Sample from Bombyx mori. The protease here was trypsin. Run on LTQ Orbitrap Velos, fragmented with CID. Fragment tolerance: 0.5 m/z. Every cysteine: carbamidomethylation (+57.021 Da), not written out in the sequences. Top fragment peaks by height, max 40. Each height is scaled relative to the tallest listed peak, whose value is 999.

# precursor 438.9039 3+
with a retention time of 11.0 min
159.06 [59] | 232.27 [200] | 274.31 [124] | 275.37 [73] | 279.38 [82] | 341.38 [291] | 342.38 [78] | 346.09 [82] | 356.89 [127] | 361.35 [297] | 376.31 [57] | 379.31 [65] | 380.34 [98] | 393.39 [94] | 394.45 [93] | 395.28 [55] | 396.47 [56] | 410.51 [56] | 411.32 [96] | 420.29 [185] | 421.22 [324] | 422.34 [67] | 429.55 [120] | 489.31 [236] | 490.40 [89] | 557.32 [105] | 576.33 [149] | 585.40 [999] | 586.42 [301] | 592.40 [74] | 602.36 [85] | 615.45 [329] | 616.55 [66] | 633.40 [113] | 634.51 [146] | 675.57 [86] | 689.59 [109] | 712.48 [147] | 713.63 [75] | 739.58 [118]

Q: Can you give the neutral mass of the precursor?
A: 1313.690 Da. Working: subtract the proton mass 1.00728 from the m/z, then multiply by 3.

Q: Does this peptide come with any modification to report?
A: No, none.

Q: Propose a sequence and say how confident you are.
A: ALRPFPGSQEGR
Assignment confidence: 0.99

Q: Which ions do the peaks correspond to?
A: 232.27: y2, 341.38: b3, 356.89: y7-H2O²⁺, 361.35: y3, 420.29: b4-H2O, 489.31: y4, 490.40: y4 isotope, 576.33: y5, 585.40: b5, 586.42: b5 isotope, 633.40: y6, 712.48: y7-H2O, 713.63: y7-H2O isotope, 739.58: b7